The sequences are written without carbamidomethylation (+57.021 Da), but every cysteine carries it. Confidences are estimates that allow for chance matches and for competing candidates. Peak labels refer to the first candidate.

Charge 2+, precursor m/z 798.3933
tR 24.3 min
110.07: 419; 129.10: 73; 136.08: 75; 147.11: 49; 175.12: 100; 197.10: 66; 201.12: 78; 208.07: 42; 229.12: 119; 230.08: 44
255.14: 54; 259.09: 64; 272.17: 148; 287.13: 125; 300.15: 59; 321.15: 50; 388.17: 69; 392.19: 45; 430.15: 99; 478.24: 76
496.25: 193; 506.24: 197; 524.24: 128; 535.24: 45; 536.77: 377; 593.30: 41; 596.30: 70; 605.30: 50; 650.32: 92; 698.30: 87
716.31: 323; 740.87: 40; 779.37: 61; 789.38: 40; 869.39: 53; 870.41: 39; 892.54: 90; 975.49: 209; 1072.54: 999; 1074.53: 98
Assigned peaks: 175.12 -> y(1) | 272.17 -> y(2) | 593.30 -> y(5) | 650.32 -> y(6) | 779.37 -> y(7) | 975.49 -> y(9) | 1072.54 -> y(10) | 536.77 -> y(10)++ | 605.30 -> y(11)++ | 229.12 -> b(2) | 300.15 -> b(3) | 524.24 -> b(5) | 255.14 -> y(2)-NH3 | 596.30 -> y(11)-H2O++ | 506.24 -> b(5)-H2O | 201.12 -> a(2) | 496.25 -> a(5) | 789.38 -> parent-H2O++ | 110.07 -> imm H | 136.08 -> imm Y
Proposed peptide: DIASHPPVEGSYAPR [99%]
Modified residues: none; Calculated mass: 1594.7740 Da; Precursor neutral mass: 1594.772 Da; Order not fixed by the main ion series: D1-I2, P7-V8, S11-A13

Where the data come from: The sample comes from Homo sapiens. Fragment ions were generated by HCD.